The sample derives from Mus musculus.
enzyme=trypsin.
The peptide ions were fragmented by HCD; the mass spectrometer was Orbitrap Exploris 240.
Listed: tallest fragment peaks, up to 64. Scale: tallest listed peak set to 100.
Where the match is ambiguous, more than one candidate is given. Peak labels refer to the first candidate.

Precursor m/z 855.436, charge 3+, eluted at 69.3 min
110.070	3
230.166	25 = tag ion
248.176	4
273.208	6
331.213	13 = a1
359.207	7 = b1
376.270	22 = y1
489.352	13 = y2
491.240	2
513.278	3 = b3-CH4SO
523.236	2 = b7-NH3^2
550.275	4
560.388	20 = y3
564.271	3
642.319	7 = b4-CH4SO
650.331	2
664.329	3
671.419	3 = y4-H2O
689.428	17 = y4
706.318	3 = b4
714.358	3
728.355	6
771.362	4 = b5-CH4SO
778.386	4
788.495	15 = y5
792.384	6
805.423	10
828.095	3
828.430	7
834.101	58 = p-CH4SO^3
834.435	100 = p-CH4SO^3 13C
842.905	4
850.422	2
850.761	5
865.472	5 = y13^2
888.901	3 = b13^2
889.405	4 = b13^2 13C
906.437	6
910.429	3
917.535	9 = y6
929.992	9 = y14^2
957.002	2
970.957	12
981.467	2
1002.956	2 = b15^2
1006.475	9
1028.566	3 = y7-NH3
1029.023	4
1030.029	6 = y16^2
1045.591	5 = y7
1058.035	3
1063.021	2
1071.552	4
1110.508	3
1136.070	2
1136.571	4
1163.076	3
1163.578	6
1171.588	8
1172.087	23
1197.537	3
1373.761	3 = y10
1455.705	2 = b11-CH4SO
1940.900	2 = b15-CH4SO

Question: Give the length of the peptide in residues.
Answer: 18 amino acid residues.

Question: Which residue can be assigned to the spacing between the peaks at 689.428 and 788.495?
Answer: The two peaks differ by 99.067; this matches valine (V), residue mass 99.068.

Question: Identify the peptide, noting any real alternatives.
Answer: (tmt)-EM(ox)AEERAESLQQEVEALK(tmt) (confident)

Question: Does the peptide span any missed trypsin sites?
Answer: Cleavage was missed after R6, for a total of 1.